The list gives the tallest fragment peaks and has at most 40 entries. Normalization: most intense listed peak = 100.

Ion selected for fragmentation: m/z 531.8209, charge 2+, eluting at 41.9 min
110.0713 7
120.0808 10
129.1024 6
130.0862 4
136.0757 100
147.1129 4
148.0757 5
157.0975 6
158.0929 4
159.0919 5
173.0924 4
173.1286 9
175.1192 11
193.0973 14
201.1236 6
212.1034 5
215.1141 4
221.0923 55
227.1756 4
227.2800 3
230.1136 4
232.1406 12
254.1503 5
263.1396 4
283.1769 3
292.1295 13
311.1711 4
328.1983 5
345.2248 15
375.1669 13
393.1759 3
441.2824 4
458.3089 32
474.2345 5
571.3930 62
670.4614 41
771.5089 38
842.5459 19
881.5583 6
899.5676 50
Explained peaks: 175.1192 = y1; 232.1406 = y2; 345.2248 = y3; 458.3089 = y4; 571.3930 = y5; 670.4614 = y6; 771.5089 = y7; 842.5459 = y8; 899.5676 = y9; 221.0923 = b2; 292.1295 = b3; 393.1759 = b4; 158.0929 = y1-NH3; 215.1141 = y2-NH3; 328.1983 = y3-NH3; 441.2824 = y4-NH3; 881.5583 = y9-H2O; 375.1669 = b4-H2O; 474.2345 = b5-H2O; 193.0973 = a2; 173.0924 = internal-AT; 173.1286 = internal-TV-CO; 201.1236 = internal-TV; 212.1034 = internal-GAT-H2O; 227.1756 = internal-IL; 230.1136 = internal-GAT; 136.0757 = imm. Y
Peptide candidates: {"YGATVILLGR": 0.99}
Theoretical neutral mass: 1061.6233 Da
Precursor error: +3.7 ppm
Matched intensity: 89%
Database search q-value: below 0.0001
Order not fixed by the main ion series: none

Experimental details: Proteins were subjected to digestion with trypsin. Peptide fragmentation: HCD.